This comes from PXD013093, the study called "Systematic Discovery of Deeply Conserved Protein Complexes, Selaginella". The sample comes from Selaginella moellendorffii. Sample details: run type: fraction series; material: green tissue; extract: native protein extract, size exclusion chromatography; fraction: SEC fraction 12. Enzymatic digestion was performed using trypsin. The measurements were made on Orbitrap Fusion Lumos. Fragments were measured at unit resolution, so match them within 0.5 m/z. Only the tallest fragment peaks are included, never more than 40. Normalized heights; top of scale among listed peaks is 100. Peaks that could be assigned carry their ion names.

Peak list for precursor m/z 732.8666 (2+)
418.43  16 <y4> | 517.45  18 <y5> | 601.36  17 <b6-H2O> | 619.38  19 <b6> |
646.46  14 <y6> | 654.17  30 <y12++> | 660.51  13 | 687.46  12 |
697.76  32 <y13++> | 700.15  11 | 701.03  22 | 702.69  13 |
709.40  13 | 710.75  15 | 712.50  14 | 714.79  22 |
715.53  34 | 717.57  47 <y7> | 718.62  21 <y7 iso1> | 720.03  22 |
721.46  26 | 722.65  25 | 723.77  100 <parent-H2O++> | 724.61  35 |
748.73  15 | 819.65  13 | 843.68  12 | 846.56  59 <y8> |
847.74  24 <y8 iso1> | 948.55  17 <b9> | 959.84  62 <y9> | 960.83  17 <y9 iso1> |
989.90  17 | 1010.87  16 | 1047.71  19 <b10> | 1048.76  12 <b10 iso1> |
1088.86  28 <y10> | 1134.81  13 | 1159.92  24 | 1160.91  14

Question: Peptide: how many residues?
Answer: The peptide is 14 residues long.

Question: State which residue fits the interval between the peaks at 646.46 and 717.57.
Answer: Difference 71.11, in line with alanine (A) (residue mass 71.04).

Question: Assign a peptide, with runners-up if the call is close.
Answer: ASM[Oxidation]AELEAEVSALK, probability 99%

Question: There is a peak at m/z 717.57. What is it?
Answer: m/z 717.57: y7, the last 7 residues (AEVSALK), charge 1+.

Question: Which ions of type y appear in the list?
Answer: y4, y5, y6, y7, y8, y9, y10, y12 and y13.

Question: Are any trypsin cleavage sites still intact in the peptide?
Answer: Zero.